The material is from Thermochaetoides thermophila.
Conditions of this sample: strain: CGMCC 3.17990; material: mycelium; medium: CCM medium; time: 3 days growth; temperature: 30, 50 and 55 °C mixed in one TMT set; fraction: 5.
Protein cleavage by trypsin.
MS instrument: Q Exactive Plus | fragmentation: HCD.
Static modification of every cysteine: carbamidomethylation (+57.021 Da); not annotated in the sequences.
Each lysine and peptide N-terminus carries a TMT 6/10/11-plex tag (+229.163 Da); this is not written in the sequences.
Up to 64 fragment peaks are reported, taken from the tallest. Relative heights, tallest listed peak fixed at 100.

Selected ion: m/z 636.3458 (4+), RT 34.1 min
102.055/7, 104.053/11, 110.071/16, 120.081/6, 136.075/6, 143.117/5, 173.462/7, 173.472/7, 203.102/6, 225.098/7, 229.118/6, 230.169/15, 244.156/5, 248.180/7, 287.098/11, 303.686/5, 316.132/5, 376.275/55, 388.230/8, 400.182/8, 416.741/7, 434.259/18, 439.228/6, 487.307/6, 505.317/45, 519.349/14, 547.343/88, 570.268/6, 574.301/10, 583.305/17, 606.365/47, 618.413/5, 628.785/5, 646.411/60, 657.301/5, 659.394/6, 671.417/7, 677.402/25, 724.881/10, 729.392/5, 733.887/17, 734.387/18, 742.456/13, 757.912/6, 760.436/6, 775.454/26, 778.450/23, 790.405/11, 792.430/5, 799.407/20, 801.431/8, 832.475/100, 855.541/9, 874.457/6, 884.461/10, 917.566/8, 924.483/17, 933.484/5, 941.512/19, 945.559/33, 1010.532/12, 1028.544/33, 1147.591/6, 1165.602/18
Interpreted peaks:
| m/z | ion |
|---|---|
| 376.275 | y1 +K |
| 505.317 | y2 +Q(+0.98) |
| 606.365 | y3 +T |
| 303.686 | y3++ |
| 677.402 | y4 +A |
| 778.450 | y5 +T |
| 941.512 | y6 +Y |
| 1028.544 | y7 +S |
| 1165.602 | y8 +H |
| 583.305 | y8++ |
| 733.887 | y11++ +TTV |
| 799.407 | y12++ +M |
| 884.461 | y14++ +GL |
| 434.259 | b2 +FG |
| 547.343 | b3 +I |
| 646.411 | b4 +V |
| 775.454 | b5 +E |
| 832.475 | b6 +G |
| 945.559 | b7 +L |
| 757.912 | b12++ |
| 801.431 | b13++ +S |
| 933.484 | b15++ +YT |
| 487.307 | y2-H2O |
| 659.394 | y4-H2O |
| 760.436 | y5-H2O |
| 924.483 | y6-NH3 |
| 1010.532 | y7-H2O |
| 1147.591 | y8-H2O |
| 574.301 | y8-H2O++ |
| 724.881 | y11-H2O++ |
| 790.405 | y12-H2O++ |
| 792.430 | b13-H2O++ |
| 519.349 | a3 |
| 618.413 | a4 |
| 917.566 | a7 |
| 203.102 | int(TT) |
| 225.098 | int(HS) |
| 229.118 | int(VE) |
| 439.228 | int(TTVH) |
| 102.055 | imm E |
| 104.053 | imm M |
| 110.071 | imm H |
| 120.081 | imm F |
| 136.075 | imm Y |
| 230.169 | cleaved tag |
| 734.387 | y11++ 13C |
Ranking: {"FGIVEGLMTTVHSYTATQ(+0.98)K": "near certain, 99%"}
Theoretical neutral mass: 2541.3555 Da
Mass error: -0.5 ppm
Matched intensity: 88%
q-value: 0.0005
Organism: Chaetomium thermophilum
Measured neutral mass: 2541.354 Da
Order not fixed by the main ion series: F1-G2, T9-V11